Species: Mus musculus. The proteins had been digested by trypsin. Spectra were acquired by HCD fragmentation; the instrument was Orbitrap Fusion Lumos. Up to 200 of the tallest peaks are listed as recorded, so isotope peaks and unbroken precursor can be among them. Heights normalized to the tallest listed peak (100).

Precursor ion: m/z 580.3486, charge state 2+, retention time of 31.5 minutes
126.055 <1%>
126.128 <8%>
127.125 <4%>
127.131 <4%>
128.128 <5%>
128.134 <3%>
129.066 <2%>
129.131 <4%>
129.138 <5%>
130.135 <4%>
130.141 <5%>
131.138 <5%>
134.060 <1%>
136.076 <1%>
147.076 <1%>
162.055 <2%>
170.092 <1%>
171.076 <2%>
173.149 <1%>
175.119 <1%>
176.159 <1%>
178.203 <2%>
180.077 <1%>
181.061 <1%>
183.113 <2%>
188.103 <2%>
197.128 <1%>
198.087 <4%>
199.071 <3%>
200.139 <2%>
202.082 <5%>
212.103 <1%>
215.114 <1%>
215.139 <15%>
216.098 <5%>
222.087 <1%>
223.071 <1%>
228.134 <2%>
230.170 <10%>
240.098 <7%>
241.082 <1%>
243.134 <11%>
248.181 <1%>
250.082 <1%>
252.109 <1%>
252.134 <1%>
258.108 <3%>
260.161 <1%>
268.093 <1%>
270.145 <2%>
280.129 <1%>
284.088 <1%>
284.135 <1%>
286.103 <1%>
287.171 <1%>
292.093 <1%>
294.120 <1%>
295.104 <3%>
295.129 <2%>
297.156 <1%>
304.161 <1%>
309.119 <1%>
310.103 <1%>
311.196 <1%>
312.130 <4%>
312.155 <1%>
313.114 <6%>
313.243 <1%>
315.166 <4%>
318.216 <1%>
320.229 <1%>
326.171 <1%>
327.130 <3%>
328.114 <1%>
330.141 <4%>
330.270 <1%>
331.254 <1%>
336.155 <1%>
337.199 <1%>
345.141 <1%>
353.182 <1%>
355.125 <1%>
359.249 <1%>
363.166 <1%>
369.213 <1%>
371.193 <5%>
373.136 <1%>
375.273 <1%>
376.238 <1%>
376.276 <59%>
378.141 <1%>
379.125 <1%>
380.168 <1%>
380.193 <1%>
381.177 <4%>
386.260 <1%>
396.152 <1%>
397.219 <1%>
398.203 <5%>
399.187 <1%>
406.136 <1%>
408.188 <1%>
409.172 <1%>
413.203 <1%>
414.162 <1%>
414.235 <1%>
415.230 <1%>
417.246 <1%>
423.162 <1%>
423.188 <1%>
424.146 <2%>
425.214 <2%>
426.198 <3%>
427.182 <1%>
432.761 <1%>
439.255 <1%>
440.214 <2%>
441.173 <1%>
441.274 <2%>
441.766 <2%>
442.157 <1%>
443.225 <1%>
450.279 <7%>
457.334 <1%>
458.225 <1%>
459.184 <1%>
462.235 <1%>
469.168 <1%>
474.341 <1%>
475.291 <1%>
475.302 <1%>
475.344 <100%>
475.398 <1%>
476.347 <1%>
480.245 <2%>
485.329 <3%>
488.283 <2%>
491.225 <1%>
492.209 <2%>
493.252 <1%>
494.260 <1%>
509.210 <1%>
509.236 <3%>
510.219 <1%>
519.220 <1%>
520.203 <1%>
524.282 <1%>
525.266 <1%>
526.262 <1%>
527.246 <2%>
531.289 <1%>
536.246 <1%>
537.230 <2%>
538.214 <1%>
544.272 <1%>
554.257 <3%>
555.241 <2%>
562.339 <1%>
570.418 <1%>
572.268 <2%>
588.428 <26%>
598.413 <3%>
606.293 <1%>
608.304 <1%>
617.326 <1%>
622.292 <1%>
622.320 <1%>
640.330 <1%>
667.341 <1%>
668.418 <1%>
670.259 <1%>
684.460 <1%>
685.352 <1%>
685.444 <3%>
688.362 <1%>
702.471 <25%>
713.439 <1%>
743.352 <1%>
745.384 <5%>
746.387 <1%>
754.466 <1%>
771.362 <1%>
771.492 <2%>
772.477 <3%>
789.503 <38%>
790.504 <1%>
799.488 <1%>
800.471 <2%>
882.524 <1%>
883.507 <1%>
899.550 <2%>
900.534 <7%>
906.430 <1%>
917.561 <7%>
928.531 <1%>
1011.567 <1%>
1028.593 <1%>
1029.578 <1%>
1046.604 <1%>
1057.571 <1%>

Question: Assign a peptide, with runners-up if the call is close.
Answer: LEQSNIVK(tmt)
Match confidence: firm, 99%

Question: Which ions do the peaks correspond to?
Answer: 126.13 (reporter), 127.13 (reporter), 127.13 (reporter), 128.13 (reporter), 128.13 (reporter), 129.13 (reporter), 129.14 (reporter), 130.14 (reporter), 130.14 (reporter), 131.14 (reporter), 188.10 (internal QS-CO), 198.09 (internal QS-H2O), 200.14 (internal NI-CO), 202.08 (internal SN), 215.14 (a2), 216.10 (internal QS), 228.13 (internal NI), 230.17 (whole tag), 240.10 (internal EQ-H2O), 243.13 (b2), 258.11 (internal EQ), 297.16 (internal SNI-H2O), 312.13 (internal QSN-H2O), 315.17 (internal SNI), 327.13 (internal EQS-H2O), 330.14 (internal QSN), 345.14 (internal EQS), 353.18 (b3-H2O), 359.25 (y1-NH3), 371.19 (b3), 376.28 (y1), 414.24 (internal SNIV), 440.21 (b4-H2O), 443.23 (internal QSNI), 450.28 (y6-H2O 2+), 457.33 (y2-H2O), 458.23 (b4), 459.18 (internal EQSN), 475.34 (y2), 476.35 (y2 isotope), 544.27 (a5), 554.26 (b5-H2O), 555.24 (b5-NH3), 570.42 (y3-H2O), 572.27 (b5), 588.43 (y3), 667.34 (b6-H2O), 684.46 (y4-H2O), 685.35 (b6), 685.44 (y4-NH3), 702.47 (y4), 771.49 (y5-H2O), 772.48 (y5-NH3), 789.50 (y5), 790.50 (y5 isotope), 899.55 (y6-H2O), 900.53 (y6-NH3), 917.56 (y6), 1028.59 (y7-H2O), 1029.58 (y7-NH3), 1046.60 (y7)